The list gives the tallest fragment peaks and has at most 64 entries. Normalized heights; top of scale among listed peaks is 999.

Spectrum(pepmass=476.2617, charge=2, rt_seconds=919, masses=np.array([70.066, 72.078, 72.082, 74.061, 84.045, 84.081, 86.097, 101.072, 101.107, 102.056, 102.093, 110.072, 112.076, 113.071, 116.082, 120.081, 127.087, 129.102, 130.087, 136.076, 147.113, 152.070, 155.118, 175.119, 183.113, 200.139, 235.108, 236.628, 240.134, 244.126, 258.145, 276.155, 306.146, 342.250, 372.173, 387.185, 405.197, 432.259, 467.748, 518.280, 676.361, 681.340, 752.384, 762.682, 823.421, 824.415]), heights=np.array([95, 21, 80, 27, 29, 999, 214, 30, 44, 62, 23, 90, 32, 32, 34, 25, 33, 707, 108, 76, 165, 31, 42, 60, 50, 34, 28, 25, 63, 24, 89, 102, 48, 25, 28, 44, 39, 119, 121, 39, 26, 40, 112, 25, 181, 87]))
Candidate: KAAYLEEK (0.99)
Modified residues: none | Monoisotopic mass: 950.5073 Da | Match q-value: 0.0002
Marked peaks: 84.045 is imm. E-H2O | 84.081 is imm. K-NH3 | 86.097 is imm. L/I | 101.107 is a_1 | 102.056 is imm. E | 129.102 is y_1-H2O | 130.087 is y_1-NH3 | 136.076 is imm. Y | 147.113 is y_1 | 183.113 is b_2-NH3 | 200.139 is b_2 | 258.145 is y_2-H2O | 276.155 is y_2 | 306.146 is int(AAY) | 372.173 is int(LEE) | 387.185 is y_3-H2O | 405.197 is y_3 | 467.748 is precursor-NH3(2+) | 518.280 is y_4 | 676.361 is b_6 | 681.340 is y_5 | 752.384 is y_6 | 823.421 is y_7

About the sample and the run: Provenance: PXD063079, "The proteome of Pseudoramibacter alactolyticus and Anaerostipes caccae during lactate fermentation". The study's record names Anaerostipes caccae and Pseudoramibacter alactolyticus. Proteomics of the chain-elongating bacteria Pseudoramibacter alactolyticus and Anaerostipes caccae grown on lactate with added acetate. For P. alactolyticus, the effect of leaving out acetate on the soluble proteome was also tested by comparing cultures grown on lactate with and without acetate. Recorded for this sample: material: cells; time: mid-exponential phase. The digesting enzyme was trypsin. Acquisition: HCD on Q Exactive.